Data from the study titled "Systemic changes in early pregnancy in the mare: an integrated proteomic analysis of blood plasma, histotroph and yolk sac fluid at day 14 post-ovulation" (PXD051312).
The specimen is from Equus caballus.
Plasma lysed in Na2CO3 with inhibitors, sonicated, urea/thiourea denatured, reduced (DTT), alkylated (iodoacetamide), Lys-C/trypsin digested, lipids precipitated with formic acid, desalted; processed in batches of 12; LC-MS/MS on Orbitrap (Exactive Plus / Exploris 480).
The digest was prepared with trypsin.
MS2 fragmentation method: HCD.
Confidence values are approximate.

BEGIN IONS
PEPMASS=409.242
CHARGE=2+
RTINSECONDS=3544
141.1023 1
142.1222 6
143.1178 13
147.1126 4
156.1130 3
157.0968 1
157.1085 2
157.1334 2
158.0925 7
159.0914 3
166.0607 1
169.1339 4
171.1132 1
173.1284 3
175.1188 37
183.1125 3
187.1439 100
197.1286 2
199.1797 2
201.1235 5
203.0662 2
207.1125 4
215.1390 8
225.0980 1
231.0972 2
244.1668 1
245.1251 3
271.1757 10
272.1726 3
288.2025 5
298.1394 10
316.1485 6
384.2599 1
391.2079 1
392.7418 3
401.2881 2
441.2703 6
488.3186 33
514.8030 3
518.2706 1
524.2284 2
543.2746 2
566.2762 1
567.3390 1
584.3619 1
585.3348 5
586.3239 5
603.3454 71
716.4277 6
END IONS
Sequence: TLDSLLR (98%)
Modified residues: none; Elemental formula: C35H64N10O12; Matched intensity: 81%; Backbone bonds with an ion: 6 of 6; Observed mass: 816.469 Da; Residues whose order the peaks leave open: none
Labelled peaks: 175.12 = y1, 288.20 = y2, 401.29 = y3, 488.32 = y4, 603.35 = y5, 716.43 = y6, 215.14 = b2, 157.11 = y1-H2O, 158.09 = y1-NH3, 271.18 = y2-NH3, 384.26 = y3-NH3, 585.33 = y5-H2O, 586.32 = y5-NH3, 197.13 = b2-H2O, 187.14 = a2, 173.13 = internal SL-CO, 183.11 = internal SL-H2O, 201.12 = internal SL, 203.07 = internal DS, 298.14 = internal LDS-H2O, 316.15 = internal LDS